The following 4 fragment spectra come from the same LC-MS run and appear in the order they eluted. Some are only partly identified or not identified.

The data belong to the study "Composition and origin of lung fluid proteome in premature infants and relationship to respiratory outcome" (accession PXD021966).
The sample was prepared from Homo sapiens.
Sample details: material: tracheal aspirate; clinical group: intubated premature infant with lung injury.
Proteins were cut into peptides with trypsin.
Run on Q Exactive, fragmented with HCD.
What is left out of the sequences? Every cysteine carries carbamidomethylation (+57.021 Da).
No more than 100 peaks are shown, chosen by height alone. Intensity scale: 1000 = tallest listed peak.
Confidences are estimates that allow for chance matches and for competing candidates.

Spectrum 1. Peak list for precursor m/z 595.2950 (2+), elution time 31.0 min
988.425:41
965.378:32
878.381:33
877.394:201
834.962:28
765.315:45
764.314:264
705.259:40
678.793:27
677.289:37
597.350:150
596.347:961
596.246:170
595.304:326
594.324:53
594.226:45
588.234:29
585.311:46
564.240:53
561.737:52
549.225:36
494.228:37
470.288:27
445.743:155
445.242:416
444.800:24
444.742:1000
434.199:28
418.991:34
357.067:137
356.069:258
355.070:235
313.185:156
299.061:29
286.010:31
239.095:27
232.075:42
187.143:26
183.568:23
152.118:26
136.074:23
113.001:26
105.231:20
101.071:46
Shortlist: {"IAQLSQDDSGR": "very strong, 99%"}
PTMs: none
Chemical formula: C47H80N16O20
Theoretical neutral mass: 1188.5735 Da
Neutral mass: 1188.575 Da
Specificity: one end was not made by the enzyme
Order not fixed by the main ion series: I1-Q3, D8-R11
Fragment ions: 101.071 = Q immonium, 313.185 = b3, 434.199 = y4, 494.228 = y9-18^2, 549.225 = y5, 677.289 = y6, 764.314 = y7, 765.315 = y7 13C, 877.394 = y8, 988.425 = y9-17

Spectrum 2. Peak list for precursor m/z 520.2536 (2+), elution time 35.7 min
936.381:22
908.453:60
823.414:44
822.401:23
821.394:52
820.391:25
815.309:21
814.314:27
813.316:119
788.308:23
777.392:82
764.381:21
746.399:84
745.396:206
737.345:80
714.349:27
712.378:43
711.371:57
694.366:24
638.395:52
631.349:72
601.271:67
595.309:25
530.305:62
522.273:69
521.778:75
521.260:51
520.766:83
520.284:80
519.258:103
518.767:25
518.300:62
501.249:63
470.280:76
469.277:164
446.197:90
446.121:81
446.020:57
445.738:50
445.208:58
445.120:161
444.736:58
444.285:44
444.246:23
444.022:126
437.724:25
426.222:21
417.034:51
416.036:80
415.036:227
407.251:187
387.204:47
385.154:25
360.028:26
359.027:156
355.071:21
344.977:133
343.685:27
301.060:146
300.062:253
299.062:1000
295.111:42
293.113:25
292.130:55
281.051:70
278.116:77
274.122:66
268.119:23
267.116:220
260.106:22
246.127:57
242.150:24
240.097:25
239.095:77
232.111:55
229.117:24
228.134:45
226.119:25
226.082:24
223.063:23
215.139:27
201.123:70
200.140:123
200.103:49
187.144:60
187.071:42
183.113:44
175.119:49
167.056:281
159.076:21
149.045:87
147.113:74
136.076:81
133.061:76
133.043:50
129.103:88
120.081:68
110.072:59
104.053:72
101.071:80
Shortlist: {"MYNTGNIAR": "moderate, 80%"}
Neutral mass: 1038.493 Da
Fragment ions: 104.053 = M immonium, 136.076 = Y immonium, 175.119 = y1, 267.116 = a2, 268.119 = a2 13C, 295.111 = b2, 530.305 = y5, 631.349 = y6, 745.396 = y7, 746.399 = y7 13C, 908.453 = y8

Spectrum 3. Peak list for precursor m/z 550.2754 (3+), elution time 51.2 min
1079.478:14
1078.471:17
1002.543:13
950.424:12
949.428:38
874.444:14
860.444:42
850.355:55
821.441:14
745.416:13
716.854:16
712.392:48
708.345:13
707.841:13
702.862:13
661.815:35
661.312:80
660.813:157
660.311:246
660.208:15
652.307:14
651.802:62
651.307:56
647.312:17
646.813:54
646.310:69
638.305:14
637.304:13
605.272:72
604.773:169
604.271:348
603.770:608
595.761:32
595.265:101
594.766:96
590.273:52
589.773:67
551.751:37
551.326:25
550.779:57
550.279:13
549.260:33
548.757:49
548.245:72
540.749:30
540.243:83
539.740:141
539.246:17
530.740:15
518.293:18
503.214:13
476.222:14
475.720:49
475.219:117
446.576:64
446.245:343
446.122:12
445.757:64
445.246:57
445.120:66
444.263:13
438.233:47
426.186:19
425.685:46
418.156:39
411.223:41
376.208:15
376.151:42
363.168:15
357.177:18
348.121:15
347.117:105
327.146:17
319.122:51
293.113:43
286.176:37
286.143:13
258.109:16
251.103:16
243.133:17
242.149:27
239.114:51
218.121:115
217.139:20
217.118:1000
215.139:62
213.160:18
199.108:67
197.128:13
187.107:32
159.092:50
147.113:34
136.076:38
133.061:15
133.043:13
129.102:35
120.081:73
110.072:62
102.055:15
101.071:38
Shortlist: {"HTTCNHVVEQLLPT": "very strong, 99%"}
PTMs: only the fixed ones
Chemical formula: C70H113N21O23S
Theoretical neutral mass: 1647.8039 Da
Neutral mass: 1647.804 Da
Specificity: one end was not made by the enzyme
Order not fixed by the main ion series: H1-T2, T3-N5, P13-T14
Fragment ions: 101.071 = Q immonium, 102.055 = y1-18, 110.072 = H immonium, 133.043 = C(cam) immonium, 199.108 = y2-18, 217.118 = y2, 218.121 = y2 13C, 239.114 = b2, 242.149 = QL internal, 258.109 = EQ internal, 357.177 = VEQ internal, 376.151 = b6^2, 425.685 = b7^2, 426.186 = b7^2 13C, 475.219 = b8^2, 475.720 = b8^2 13C, 476.222 = b8^2 13C2, 518.293 = y9^2, 530.740 = b9-18^2, 539.740 = b9^2, 540.243 = b9^2 13C, 540.749 = b9^2 13C2, 594.766 = b10-18^2, 595.265 = b10-18^2 13C, 603.770 = b10^2, 604.271 = b10^2 13C, 604.773 = b10^2 13C2, 605.272 = b10^2 13C3, 651.307 = b11-18^2, 651.802 = b11-17^2, 652.307 = b11-17^2 13C, 660.311 = b11^2, 660.813 = b11^2 13C, 661.312 = b11^2 13C2, 661.815 = b11^2 13C3, 708.345 = b12-17^2, 716.854 = b12^2, 850.355 = b7, 949.428 = b8, 950.424 = b8 13C, 1078.471 = b9, 1079.478 = b9 13C

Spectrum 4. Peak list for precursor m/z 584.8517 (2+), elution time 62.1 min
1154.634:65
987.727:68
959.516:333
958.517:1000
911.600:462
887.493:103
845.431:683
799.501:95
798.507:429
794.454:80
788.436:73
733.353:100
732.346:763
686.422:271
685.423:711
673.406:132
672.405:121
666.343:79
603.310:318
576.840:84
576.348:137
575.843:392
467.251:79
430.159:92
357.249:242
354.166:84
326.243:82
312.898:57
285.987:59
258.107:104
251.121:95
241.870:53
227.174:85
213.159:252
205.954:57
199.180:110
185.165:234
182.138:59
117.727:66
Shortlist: {"QEILSQLPIK": "strong, 85%"}
PTMs: none
Chemical formula: C53H93N13O16
Theoretical neutral mass: 1167.6863 Da
Neutral mass: 1167.689 Da
Specificity: one end was not made by the enzyme
Order not fixed by the main ion series: Q1-E2, S5-L7, P8-K10
Fragment ions: 258.107 = b2, 354.166 = b3-17, 357.249 = y3, 467.251 = b4-17, 575.843 = precursor-18^2, 576.348 = precursor-18^2 13C, 685.423 = y6, 686.422 = y6 13C, 798.507 = y7